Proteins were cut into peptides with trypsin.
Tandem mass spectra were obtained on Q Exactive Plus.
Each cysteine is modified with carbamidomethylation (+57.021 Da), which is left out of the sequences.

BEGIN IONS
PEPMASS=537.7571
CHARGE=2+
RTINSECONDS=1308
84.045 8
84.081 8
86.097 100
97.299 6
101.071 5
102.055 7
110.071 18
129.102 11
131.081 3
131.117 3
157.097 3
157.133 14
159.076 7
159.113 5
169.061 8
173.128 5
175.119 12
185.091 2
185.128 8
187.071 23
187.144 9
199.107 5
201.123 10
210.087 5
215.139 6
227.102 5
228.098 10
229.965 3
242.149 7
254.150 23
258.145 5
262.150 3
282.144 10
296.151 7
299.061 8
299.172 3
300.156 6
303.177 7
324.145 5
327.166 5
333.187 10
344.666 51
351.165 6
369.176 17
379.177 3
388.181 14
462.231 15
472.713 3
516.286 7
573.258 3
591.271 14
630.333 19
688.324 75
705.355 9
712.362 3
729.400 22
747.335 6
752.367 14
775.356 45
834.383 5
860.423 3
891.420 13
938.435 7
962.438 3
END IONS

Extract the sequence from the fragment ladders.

The neutral mass calculated from the precursor m/z 537.7571 and charge 2+ is 1073.500 Da.

From a start of water plus a proton (19.018), the y ions read from the C-terminal end:
y1 175.119: +156.101 = R
y2 262.150: +87.031 = S
y3 333.187: +71.037 = A
y4 462.231: +129.044 = E
y5 591.271: +129.040 = E
y6 688.324: +97.053 = P
y7 775.356: +87.032 = S
What remains between the final y ion and the whole peptide (MH+)? 299.15 = a gap that could be L/I + W

b series read N-terminus first; origin at a proton (1.007):
b 187.071: +186.064 = a gap that could be W, or A + D, or E + G
b 300.156: +113.085 = L/I

That gives <gap 186.064>LSPEEASR; these steps do not settle the rest. Any L could be I.

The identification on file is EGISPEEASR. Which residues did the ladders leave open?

EG weighs 186.064, for the gap of 186.064.
The peptide's calculated mass is 1073.499 Da.

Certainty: near certain
Annotation:
  84.045 imm E-H2O
  86.097 imm L/I
  102.055 a1
  157.097 internal SP-CO
  159.076 a2
  169.061 b2-H2O
  173.128 internal IS-CO
  175.119 y1
  185.091 internal SP
  187.071 b2
  199.107 internal PE-CO
  201.123 internal IS
  227.102 internal PE
  258.145 internal GIS
  262.150 y2
  282.144 b3-H2O
  300.156 b3
  333.187 y3
  344.666 y6++
  369.176 b4-H2O
  379.177 y7-H2O++
  388.181 y7++
  462.231 y4
  573.258 y5-H2O
  591.271 y5
  688.324 y6
  775.356 y7